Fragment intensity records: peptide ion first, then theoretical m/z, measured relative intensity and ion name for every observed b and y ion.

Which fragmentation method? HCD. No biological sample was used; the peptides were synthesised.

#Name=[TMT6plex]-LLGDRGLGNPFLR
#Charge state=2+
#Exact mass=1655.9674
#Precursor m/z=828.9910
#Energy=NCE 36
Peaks
175.119 | 1.00 [y1+]; 288.203 | 0.06 [y2+]; 343.254 | 0.44 [b1+]; 456.338 | 0.19 [b2+]; 513.360 | 0.06 [b3+];
515.301 | 0.72 [y9++]; 532.324 | 0.23 [y4+]; 563.333 | 0.15 [b9++]; 601.325 | 0.03 [y11++]; 611.859 | 0.19 [b10++];
628.387 | 0.61 [b4+]; 646.367 | 0.03 [y5+]; 657.867 | 0.05 [y12++]; 685.393 | 0.40 [b11++]; 703.389 | 0.08 [y6+];
741.935 | 0.39 [b12++]; 784.488 | 0.18 [b5+]; 873.494 | 0.41 [y8+]; 954.593 | 0.04 [b7+]; 1011.615 | 0.10 [b8+];
1029.595 | 0.30 [y9+]; 1125.658 | 0.21 [b9+]; 1369.779 | 0.11 [b11+]; 1482.863 | 0.35 [b12+]
END

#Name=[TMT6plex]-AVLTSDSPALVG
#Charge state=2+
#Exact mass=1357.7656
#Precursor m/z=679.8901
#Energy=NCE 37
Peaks
175.108 | 0.05 [y2+]; 301.207 | 0.05 [b1+]; 400.276 | 0.13 [b2+]; 513.360 | 0.30 [b3+]; 614.407 | 0.32 [b4+];
701.440 | 0.13 [b5+]; 816.466 | 0.58 [b6+]; 903.498 | 1.00 [b7+]; 1000.551 | 0.08 [b8+]; 1071.588 | 0.62 [b9+];
1184.672 | 0.09 [b10+]
END

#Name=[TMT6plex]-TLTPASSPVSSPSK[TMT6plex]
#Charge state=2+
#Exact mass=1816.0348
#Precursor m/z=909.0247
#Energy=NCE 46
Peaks
331.218 | 1.00 [b1+]; 376.276 | 0.24 [y1+]; 444.302 | 0.54 [b2+]; 463.308 | 0.09 [y2+]; 545.350 | 0.35 [b3+];
560.361 | 0.37 [y3+]; 647.393 | 0.11 [y4+]; 713.440 | 0.05 [b5+]; 734.425 | 0.09 [y5+]; 800.472 | 0.04 [b6+];
833.493 | 0.01 [y6+]; 887.504 | 0.02 [b7+]; 930.546 | 0.04 [y7+]
END

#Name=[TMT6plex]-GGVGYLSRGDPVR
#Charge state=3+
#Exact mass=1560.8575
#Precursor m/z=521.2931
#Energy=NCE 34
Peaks
175.119 | 0.43 [y1+]; 274.187 | 0.01 [y2+]; 287.192 | 0.02 [b1+]; 344.213 | 0.05 [b2+]; 371.240 | 0.89 [y3+];
443.282 | 0.05 [b3+]; 500.303 | 0.28 [b4+]; 510.295 | 0.04 [b8++]; 538.806 | 0.02 [b9++]; 543.289 | 0.06 [y5+];
596.320 | 1.00 [b10++]; 644.846 | 0.08 [b11++]; 663.366 | 0.23 [b5+]; 694.380 | 0.06 [b12++]; 776.450 | 0.06 [b6+];
863.482 | 0.02 [b7+]
END